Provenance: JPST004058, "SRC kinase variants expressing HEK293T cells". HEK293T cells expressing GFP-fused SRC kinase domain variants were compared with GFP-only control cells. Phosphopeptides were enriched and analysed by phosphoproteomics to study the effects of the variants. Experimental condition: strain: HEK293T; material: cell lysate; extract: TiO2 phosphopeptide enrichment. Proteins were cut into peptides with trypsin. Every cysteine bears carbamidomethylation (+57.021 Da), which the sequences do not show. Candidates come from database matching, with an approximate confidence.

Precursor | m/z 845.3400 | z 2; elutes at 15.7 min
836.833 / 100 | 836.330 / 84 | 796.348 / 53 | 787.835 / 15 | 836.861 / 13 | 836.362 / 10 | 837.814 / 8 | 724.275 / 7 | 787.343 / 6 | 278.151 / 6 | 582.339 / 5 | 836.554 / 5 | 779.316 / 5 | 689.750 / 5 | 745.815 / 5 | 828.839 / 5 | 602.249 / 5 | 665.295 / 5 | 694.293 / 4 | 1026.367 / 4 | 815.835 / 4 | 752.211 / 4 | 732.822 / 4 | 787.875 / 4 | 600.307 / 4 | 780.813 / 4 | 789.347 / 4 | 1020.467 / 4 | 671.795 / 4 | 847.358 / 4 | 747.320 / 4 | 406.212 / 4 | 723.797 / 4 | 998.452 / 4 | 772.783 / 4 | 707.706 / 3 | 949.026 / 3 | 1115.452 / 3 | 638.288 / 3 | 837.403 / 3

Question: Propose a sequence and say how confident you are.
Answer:
  ELGCDRQS[Phospho]EEQMK: 99%

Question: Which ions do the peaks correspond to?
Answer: 278.151 y2, 406.212 y3, 724.275 y11²⁺, 780.813 y12²⁺, 796.348 parent-H3PO4²⁺, 836.330 parent-H2O²⁺, 836.833 parent-H2O²⁺ M+1, 1026.367 b8, 1115.452 y8

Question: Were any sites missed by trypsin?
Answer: The count is 1, after R6.

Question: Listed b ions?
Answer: b8.

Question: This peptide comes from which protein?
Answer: Probable ATP-dependent RNA helicase DDX20 (DDX20, Q9UHI6), residues 535 to 547.

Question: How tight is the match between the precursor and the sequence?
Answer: The computed m/z is 845.3340; the error is therefore +7.0 ppm.